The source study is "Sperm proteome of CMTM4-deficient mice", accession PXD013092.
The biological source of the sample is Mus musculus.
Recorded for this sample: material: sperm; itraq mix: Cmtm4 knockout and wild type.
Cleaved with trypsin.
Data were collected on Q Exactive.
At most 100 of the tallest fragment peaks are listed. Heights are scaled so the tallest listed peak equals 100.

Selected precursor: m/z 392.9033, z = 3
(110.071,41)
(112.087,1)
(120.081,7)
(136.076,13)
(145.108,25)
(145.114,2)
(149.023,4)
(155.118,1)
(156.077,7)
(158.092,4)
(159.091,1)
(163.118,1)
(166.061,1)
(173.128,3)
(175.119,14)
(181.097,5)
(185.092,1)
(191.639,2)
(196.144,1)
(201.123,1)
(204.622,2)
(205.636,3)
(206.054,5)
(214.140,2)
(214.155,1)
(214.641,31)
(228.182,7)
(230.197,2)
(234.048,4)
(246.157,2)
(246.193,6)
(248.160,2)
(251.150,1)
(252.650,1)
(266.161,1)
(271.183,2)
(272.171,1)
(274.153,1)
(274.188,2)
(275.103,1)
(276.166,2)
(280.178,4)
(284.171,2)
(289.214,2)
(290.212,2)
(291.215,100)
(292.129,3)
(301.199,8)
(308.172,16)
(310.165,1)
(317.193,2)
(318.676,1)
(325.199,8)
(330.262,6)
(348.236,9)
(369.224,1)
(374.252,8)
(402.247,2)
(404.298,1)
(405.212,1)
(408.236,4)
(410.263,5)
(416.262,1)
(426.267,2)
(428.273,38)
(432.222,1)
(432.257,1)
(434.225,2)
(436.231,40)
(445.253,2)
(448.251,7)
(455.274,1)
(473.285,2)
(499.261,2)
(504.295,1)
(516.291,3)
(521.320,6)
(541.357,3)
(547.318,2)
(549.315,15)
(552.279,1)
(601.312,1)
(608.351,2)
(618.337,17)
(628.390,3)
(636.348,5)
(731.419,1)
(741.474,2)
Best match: (itraq4)-YQLSIHK(itraq4), 99%
Formula: C49[13C]6H89N13[15N]2O13 | Precursor error: -2.2 ppm | Backbone bonds with an ion: 6 of 6 | Protein match: Sodium/potassium-transporting ATPase subunit alpha-1 (Atp1a1, Q8VDN2) | Protein positions: 488-494 | Organism: Mus musculus | Measured neutral mass: 1175.688 Da
Fragment matches:
291.22  y1
428.27  y2
214.64  y2^2
541.36  y3
271.18  y3^2
628.39  y4
741.47  y5
308.17  b1
436.23  b2
549.32  b3
636.35  b4
274.19  y1-NH3
410.26  y2-H2O
426.27  y6-H2O^2
618.34  b4-H2O
731.42  b5-H2O
280.18  a1
408.24  a2
521.32  a3
608.35  a4
173.13  internal LS-CO
201.12  internal LS
251.15  internal IH
110.07  immonium H
136.08  immonium Y
145.11  tag ion